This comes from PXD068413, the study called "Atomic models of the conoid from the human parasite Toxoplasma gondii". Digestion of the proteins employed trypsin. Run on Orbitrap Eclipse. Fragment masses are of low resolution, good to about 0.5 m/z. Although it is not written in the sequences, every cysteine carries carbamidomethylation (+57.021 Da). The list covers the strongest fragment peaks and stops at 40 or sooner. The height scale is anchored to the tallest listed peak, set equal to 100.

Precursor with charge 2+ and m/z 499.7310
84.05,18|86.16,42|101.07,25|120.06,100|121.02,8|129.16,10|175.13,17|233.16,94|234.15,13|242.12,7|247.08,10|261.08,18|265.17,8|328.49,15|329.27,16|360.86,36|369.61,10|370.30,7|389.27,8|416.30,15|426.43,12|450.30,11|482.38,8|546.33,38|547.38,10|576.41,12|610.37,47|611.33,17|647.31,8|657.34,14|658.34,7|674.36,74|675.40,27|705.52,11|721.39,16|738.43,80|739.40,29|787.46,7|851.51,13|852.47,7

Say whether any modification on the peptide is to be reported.
Yes; oxidation on M5.

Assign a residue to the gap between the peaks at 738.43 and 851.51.
The step is 113.08; leucine or isoleucine (L/I) has residue mass 113.08 and matches it.

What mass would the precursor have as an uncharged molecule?
The value is 997.447 Da, the product of (m/z − 1.00728) and 2.

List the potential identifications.
FLQCM[Oxidation]QR, 0.99

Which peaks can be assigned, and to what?
- 86.16: Imm-L/I
- 175.13: y1
- 233.16: a2
- 389.27: b3
- 426.43: y6^2
- 450.30: y3
- 610.37: y4
- 611.33: y4+i
- 721.39: y5-NH3
- 738.43: y5
- 739.40: y5+i
- 851.51: y6
- 852.47: y6+i

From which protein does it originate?
Ribosomal protein RPS15A (RPS15A, A0A125YJX2), residues 138 to 144.

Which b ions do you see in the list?
b3.